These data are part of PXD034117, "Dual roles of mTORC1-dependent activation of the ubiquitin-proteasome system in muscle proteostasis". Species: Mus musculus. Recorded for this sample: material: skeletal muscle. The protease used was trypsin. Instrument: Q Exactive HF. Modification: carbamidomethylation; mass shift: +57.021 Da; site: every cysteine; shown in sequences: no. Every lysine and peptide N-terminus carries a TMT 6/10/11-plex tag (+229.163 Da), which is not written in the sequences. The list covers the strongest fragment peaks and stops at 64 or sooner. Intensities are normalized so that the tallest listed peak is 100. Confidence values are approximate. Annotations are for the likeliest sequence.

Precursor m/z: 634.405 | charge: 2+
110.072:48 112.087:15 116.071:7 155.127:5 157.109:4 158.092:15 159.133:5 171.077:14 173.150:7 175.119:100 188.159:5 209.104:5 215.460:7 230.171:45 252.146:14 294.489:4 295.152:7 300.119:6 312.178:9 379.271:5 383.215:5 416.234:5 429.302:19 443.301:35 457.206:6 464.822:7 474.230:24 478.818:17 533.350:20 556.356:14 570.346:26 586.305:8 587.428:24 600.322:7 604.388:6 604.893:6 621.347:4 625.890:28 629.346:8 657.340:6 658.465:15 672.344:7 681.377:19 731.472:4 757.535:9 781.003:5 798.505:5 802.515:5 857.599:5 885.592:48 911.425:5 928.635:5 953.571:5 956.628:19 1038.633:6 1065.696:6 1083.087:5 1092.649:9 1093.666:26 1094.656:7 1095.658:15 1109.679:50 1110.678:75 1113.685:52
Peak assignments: y1 +R 175.119 | y2 +H 312.178 | y3 +A 383.215 | y6 +AVQ 681.377 | b1 +K 587.428 | b2 +A 658.465 | b3 +V 757.535 | b4 +Q 885.592 | b4(2+) 443.301 | b5 +A 956.628 | b5(2+) 478.818 | y1-H2O 157.109 | y1-NH3 158.092 | y2-NH3 295.152 | a4 857.599 | a5 928.635 | precursor-NH3(2+) 625.890 | immonium H 110.072 | immonium R-NH3 112.087 | tag ion 230.171
Suggested sequence: KAVQAHR (0.99)
Mods: only the fixed ones | Share of listed intensity explained: 47% | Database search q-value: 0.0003 | From protein: Carnitine O-acetyltransferase (Crat, P47934) | Position in protein: 498-504 | Taxon: Mus musculus | Measured neutral mass: 1266.795 Da